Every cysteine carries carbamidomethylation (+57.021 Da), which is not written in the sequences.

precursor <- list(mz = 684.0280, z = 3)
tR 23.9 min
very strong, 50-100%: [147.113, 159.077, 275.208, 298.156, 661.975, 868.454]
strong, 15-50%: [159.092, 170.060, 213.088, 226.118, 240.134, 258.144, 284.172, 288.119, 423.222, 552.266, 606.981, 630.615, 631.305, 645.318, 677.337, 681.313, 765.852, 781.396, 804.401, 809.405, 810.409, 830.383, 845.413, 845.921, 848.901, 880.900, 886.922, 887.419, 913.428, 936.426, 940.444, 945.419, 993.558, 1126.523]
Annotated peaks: y_1 +K (147.113), y_2 +H (284.172), y_15 2+ (804.401), y_16 2+ +K (868.454), b_2-NH3 (298.156), b_8-H2O (940.444), imm(W) (159.092)
Top candidate: WKKGDDEVVTSSHLAIHK (prob. 0.90)
Molecular formula: C91H144N26O28
Calculated mass: 2049.0643 Da
Precursor error: -1.1 ppm
Source protein: Titin (Ttn, A2ASS6)
Location: 20721-20738
Species: Mus musculus
Residues whose order the peaks leave open: W1-K2, G4-I16
Probable co-eluting peptide: SAETEKEM(+15.99)ANMKEEFEK (3+, m/z 682.97): b_2 (159.077), b_3 (288.119), y_3 (423.222), y_4 (552.266), y_5 (681.313), y_6 (809.405)

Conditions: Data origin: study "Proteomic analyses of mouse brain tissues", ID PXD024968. The sample material stems from Mus musculus. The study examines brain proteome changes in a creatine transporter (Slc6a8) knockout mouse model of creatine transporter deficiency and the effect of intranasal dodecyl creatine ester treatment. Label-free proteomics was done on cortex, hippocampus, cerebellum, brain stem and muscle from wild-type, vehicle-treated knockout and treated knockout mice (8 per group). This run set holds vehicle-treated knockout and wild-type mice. Proteolysis: trypsin. Spectra were recorded on Q Exactive HF using HCD fragmentation.